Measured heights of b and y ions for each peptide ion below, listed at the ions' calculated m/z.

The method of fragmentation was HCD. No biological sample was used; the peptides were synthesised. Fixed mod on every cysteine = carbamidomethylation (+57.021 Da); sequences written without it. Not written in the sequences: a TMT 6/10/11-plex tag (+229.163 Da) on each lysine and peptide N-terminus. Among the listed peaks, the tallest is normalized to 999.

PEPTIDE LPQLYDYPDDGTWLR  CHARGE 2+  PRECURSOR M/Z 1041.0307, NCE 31
1738.81(20) (y14)
1449.71(20) (b10)
1400.61(20) (y11)
1334.68(20) (b9)
1237.55(30) (y10)
1122.52(210) (y9)
959.54(230) (b6)
869.91(70) (y14(2+))
862.41(10) (y7)
844.51(40) (b5)
747.38(220) (y6)
681.45(90) (b4)
632.35(559) (y5)
568.37(80) (b3)
474.28(30) (y3)
440.31(30) (b2)
343.25(999) (b1)
288.20(20) (y2)
175.12(100) (y1)

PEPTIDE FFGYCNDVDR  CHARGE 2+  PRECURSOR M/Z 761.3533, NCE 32
1347.59(320) (b9)
1232.56(50) (b8)
1145.47(390) (y9)
1133.49(529) (b7)
1018.47(80) (b6)
998.40(250) (y8)
941.38(70) (y7)
904.42(130) (b5)
778.31(80) (y6)
744.39(380) (b4)
618.28(40) (y5)
581.33(290) (b3)
524.31(210) (b2)
504.24(50) (y4)
389.21(659) (y3)
377.24(470) (b1)
290.15(80) (y2)
175.12(999) (y1)

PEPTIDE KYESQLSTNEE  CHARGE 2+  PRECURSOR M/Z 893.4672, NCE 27
1395.79(30) (b8)
1294.74(70) (b7)
1207.71(110) (b6)
1094.62(80) (b5)
966.57(40) (b4)
907.40(20) (y8)
879.53(90) (b3)
819.94(999) (b10(2+))
755.42(500) (b9(2+))
750.49(30) (b2)
698.40(280) (b8(2+))
692.31(40) (y6)
647.87(340) (b7(2+))
604.36(420) (b6(2+))
587.43(80) (b1)
579.23(60) (y5)
547.82(210) (b5(2+))
492.19(60) (y4)
391.15(80) (y3)
277.10(40) (y2)

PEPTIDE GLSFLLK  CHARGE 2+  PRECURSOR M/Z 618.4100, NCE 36
949.63(120) (y6)
860.54(310) (b6)
836.54(360) (y5)
749.51(330) (y4)
747.46(599) (b5)
634.38(480) (b4)
602.44(410) (y3)
489.36(659) (y2)
487.31(300) (b3)
400.28(400) (b2)
376.28(999) (y1)
287.19(320) (b1)

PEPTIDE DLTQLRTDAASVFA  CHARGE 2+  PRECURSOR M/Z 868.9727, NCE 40
1401.75(40) (b11)
1392.75(110) (y13)
1314.72(30) (b10)
1279.66(50) (y12)
1243.68(30) (b9)
1178.62(30) (y11)
1172.65(100) (b8)
1050.56(30) (y10)
956.57(20) (b6)
937.47(30) (y9)
824.45(30) (b13(2+))
800.47(260) (b5)
750.91(100) (b12(2+))
701.38(350) (b11(2+))
687.39(999) (b4)
657.86(180) (b10(2+))
622.35(190) (b9(2+))
586.83(809) (b8(2+))
559.33(280) (b3)
529.31(40) (b7(2+))
469.24(60) (y9(2+))
458.28(260) (b2)
345.20(829) (b1)
237.12(370) (y2)

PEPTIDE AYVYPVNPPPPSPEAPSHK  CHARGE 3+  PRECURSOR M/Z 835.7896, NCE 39
1372.74(50) (y11)
1275.69(190) (y10)
1178.64(140) (y9)
1081.58(60) (y8)
1036.57(200) (b7)
994.55(180) (y7)
922.52(160) (b6)
897.50(20) (y6)
823.46(50) (b5)
768.46(140) (y5)
735.40(80) (y12(2+))
726.40(999) (b4)
697.42(450) (y4)
686.87(120) (y11(2+))
638.35(400) (y10(2+))
600.37(50) (y3)
589.82(50) (y9(2+))
563.34(769) (b3)
541.30(40) (y8(2+))
513.33(110) (y2)
497.78(90) (y7(2+))
464.27(420) (b2)
384.73(50) (y5(2+))
376.28(150) (y1)
349.21(50) (y4(2+))
301.21(150) (b1)
300.69(20) (y3(2+))
257.17(20) (y2(2+))

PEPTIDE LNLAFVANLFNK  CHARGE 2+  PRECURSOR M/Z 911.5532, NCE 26
1479.85(430) (y11)
1365.81(210) (y10)
1332.79(210) (b10)
1252.73(769) (y9)
1185.72(220) (b9)
1181.69(739) (y8)
1034.62(519) (y7)
958.59(270) (b7)
935.55(999) (y6)
887.56(789) (b6)
788.49(539) (b5)
641.42(689) (b4)
637.39(380) (y3)
570.38(729) (b3)
490.32(529) (y2)
457.30(200) (b2)
376.28(280) (y1)
343.25(609) (b1)

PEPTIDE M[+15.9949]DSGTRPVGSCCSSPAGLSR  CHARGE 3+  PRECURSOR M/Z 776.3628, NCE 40
1434.65(609) (y14)
1393.64(170) (b11)
1337.59(90) (y13)
1238.53(410) (y12)
1181.50(150) (y11)
1094.47(120) (y10)
976.93(80) (b17(2+))
975.94(130) (y19(2+))
934.44(220) (y9)
918.43(649) (y18(2+))
874.91(170) (y17(2+))
795.88(150) (y15(2+))
774.41(250) (y8)
687.38(170) (y7)
636.29(80) (b4)
600.35(370) (y6)
503.29(90) (y5)
432.26(120) (y4)
262.15(190) (y2)
175.12(999) (y1)

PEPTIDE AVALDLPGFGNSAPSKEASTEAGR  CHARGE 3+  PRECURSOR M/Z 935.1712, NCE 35
1992.00(90) (y18)
1894.95(30) (y17)
1837.92(40) (y16)
1690.86(60) (y15)
1633.83(20) (y14)
1519.79(50) (y13)
1442.78(30) (b13)
1432.76(60) (y12)
1371.75(30) (b12)
1361.72(300) (y11)
1315.20(30) (b23(2+))
1284.71(20) (b11)
1264.67(30) (y10)
1252.15(30) (y23(2+))
1251.17(10) (b21(2+))
1202.62(60) (y22(2+))
1177.64(20) (y9)
1170.67(20) (b10)
1167.10(30) (y21(2+))
1113.65(30) (b9)
1110.56(50) (y20(2+))
1057.09(20) (b17(2+))
1053.04(230) (y19(2+))
996.50(340) (y18(2+))
966.58(80) (b8)
947.98(30) (y17(2+))
919.47(40) (y16(2+))
909.56(20) (b7)
845.93(60) (y15(2+))
820.38(60) (y8)
817.42(40) (y14(2+))
812.51(470) (b6)
760.40(60) (y13(2+))
716.88(80) (y12(2+))
699.42(999) (b5)
691.34(120) (y7)
681.36(220) (y11(2+))
620.30(50) (y6)
589.32(10) (y9(2+))
584.40(140) (b4)
533.27(30) (y5)
471.31(250) (b3)
432.22(30) (y4)
400.28(250) (b2)
303.18(140) (y3)
301.21(280) (b1)
232.14(20) (y2)
175.12(70) (y1)

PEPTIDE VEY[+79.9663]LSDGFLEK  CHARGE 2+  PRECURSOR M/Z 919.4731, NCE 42
1220.54(110) (b8)
1137.64(90) (y8)
1073.48(90) (b7)
1024.55(180) (y7)
1016.45(290) (b6)
937.52(70) (y6)
901.43(60) (b5)
822.49(529) (y5)
814.39(160) (b4)
701.31(380) (b3)
618.40(240) (y3)
505.32(360) (y2)
458.28(999) (b2)
376.28(909) (y1)
329.24(759) (b1)